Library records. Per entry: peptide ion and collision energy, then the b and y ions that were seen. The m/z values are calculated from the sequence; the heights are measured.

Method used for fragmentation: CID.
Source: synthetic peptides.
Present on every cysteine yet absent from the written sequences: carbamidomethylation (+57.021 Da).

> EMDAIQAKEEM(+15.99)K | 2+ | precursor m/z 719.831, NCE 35
294.15	14	y2
376.12	5	b3
423.19	7	y3
444.22	2	b8++
447.15	12	b4
496.76	5	y8++
532.28	51	y9++
552.23	16	y4
560.24	12	b5
573.26	9	b10++
589.79	19	y10++
646.78	5	b11++
655.31	42	y11++
680.33	30	y5
688.30	100	b6
751.37	30	y6
759.33	7	b7
879.42	40	y7
887.43	5	b8
992.51	23	y8
1016.47	16	b9
1063.55	7	y9
1145.51	28	b10
1178.57	7	y10
1292.55	7	b11
1309.61	2	y11

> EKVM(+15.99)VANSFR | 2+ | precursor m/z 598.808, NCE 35
258.14	12	b2
322.19	18	y2
357.21	35	b3
409.22	29	y3
470.24	12	y8++
504.25	6	b4
523.26	47	y4
534.29	41	y9++
594.30	35	y5
693.37	82	y6
840.40	94	y7
875.43	29	b8
939.47	100	y8

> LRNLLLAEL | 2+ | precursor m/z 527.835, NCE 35
261.14	10	y2
270.19	1	b2
332.18	14	y3
384.24	2	b3
397.77	18	b7++
445.27	16	y4
462.29	100	b8++
471.29	6	y8++
497.32	6	b4
558.35	3	y5
610.40	26	b5
671.43	4	y6
723.49	42	b6
785.48	1	y7
794.52	45	b7
923.57	23	b8

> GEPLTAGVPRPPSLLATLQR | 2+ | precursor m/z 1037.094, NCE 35
588.35	1	y5
626.31	1	b7
674.91	5	y12++
701.43	1	y6
724.44	2	y13++
725.38	3	b8
752.95	2	y14++
788.47	3	y15++
814.51	1	y7
829.47	1	b17++
838.99	2	y16++
944.06	100	y18++
950.04	3	b19++
978.54	7	b10
998.60	2	y9
1008.58	2	y19++
1095.65	18	y10
1348.81	1	y12
1485.84	2	b15
1556.88	2	b16
1899.07	4	b19

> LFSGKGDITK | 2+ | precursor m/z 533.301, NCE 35
248.16	6	y2
261.16	14	b2
348.19	4	b3
359.71	1	y7++
361.24	25	y3
403.22	65	y8++
476.76	41	y9++
661.39	5	y6
705.36	28	b7
718.41	16	y7
805.44	100	y8
818.44	9	b8
919.49	12	b9
952.51	3	y9

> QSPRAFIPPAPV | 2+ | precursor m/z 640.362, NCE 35
215.14	10	y2
383.23	1	y4
480.28	100	y5
532.82	9	y10++
581.82	3	b11++
593.37	2	y6
687.36	1	b6
800.44	76	b7
897.49	1	b8
1064.63	2	y10
1065.58	21	b10